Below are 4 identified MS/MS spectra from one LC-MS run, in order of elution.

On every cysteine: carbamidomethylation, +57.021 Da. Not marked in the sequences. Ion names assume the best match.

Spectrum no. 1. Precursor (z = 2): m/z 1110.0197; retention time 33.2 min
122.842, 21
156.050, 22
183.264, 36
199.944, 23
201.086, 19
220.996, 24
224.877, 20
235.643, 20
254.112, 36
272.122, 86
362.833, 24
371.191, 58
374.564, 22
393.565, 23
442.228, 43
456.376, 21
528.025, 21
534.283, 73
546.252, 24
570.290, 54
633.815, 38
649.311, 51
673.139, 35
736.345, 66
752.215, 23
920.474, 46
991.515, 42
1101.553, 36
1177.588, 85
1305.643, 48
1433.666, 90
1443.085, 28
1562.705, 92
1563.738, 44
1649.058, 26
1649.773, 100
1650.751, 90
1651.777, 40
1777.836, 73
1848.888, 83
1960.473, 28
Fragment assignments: {"y_4+": 534.283, "y_5+ +D": 649.311, "y_6+ +S": 736.345, "y_8+ +AL": 920.474, "y_9+ +A": 991.515, "y_12+ +QGE": 1305.643, "y_13+ +Q": 1433.666, "y_14+ +E": 1562.705, "y_15+ +S": 1649.773, "y_16+ +Q": 1777.836, "b_2+ +EA": 201.086, "b_3+ +A": 272.122, "b_4+ +V": 371.191, "b_5+ +A": 442.228, "b_6+ +Q": 570.290, "b_3-H2O+": 254.112}
Leading candidate: EAAVAQSEQQGEAALSDARCK (99%)
PTMs: only the fixed ones; Theoretical neutral mass: 2218.0284 Da

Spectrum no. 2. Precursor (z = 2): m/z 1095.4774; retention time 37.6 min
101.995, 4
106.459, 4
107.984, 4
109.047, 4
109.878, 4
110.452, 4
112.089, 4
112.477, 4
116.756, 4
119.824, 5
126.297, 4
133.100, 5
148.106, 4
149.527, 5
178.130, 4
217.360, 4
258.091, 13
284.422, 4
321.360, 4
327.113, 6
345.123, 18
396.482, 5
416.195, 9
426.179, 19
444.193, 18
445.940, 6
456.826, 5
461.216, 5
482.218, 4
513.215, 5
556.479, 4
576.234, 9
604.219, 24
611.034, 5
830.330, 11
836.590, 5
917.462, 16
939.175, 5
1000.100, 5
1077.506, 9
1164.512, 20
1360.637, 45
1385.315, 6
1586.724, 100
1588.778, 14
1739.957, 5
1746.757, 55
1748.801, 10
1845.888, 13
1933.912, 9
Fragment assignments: {"y_8+": 917.462, "y_10+ +SC": 1164.512, "y_12+ +PV": 1360.637, "y_14+ +PE": 1586.724, "y_15+ +C": 1746.757, "b_2+ +CP": 258.091, "b_3+ +S": 345.123, "b_4+ +V": 444.193, "b_5+ +C": 604.219, "b_7+ +PE": 830.330, "b_3-H2O+": 327.113, "b_4-H2O+": 426.179, "a_4+": 416.195, "Imm-R-NH3": 112.089}
Leading candidate: CPSVCPEPVSCPSTSCRPL (90%)
PTMs: only the fixed ones; Theoretical neutral mass: 2188.9374 Da

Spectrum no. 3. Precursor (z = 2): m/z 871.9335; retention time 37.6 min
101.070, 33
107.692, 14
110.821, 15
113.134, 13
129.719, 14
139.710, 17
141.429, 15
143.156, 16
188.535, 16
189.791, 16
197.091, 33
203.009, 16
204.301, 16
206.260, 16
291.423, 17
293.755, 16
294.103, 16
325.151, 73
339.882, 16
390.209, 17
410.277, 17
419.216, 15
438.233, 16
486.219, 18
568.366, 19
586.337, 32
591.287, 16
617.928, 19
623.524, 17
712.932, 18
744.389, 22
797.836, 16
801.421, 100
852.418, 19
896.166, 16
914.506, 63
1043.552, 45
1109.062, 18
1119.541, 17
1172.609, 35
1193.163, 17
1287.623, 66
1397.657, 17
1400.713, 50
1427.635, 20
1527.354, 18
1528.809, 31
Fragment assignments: {"y_3+ +QSR": 390.209, "y_5+ +PV": 586.337, "y_7+ +GT": 744.389, "y_8+ +G": 801.421, "y_9+ +L": 914.506, "y_10+ +E": 1043.552, "y_11+ +E": 1172.609, "y_12+ +D": 1287.623, "y_13+ +L": 1400.713, "b_2-H2O+": 197.091, "b_3-H2O+": 325.151, "b_4-H2O+": 438.233, "internal-QLDE": 486.219, "Imm-Q": 101.070}
Leading candidate: (ac)-TAQLDEELGGTPVQSR (99%)
PTMs: acetylation on the N-terminus; Theoretical neutral mass: 1741.8483 Da

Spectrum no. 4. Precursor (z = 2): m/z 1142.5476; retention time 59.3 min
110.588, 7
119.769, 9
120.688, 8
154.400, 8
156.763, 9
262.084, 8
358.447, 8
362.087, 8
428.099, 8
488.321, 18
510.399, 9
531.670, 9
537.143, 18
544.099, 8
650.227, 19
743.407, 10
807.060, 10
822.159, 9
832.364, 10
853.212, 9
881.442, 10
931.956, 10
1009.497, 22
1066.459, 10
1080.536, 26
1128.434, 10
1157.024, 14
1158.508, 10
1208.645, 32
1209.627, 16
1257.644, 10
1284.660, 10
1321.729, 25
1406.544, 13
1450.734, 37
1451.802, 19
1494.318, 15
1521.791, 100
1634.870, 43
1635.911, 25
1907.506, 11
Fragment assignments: {"y_4+": 488.321, "y_7+ +YDD": 881.442, "y_8+ +Q": 1009.497, "y_9+ +A": 1080.536, "y_10+ +K": 1208.645, "y_11+ +I": 1321.729, "y_12+ +E": 1450.734, "y_13+ +A": 1521.791, "y_14+ +I": 1634.870, "b_2+ +NM(ox)": 262.084, "b_4+ +DC": 537.143, "b_5+ +I": 650.227, "b_14-H2O++": 832.364}
Leading candidate: NM(ox)DCIIAEIKAQYDDIVTR (99%)
PTMs: oxidation on M2; Theoretical neutral mass: 2283.0875 Da

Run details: Species: Homo sapiens. Precursors were fragmented using HCD.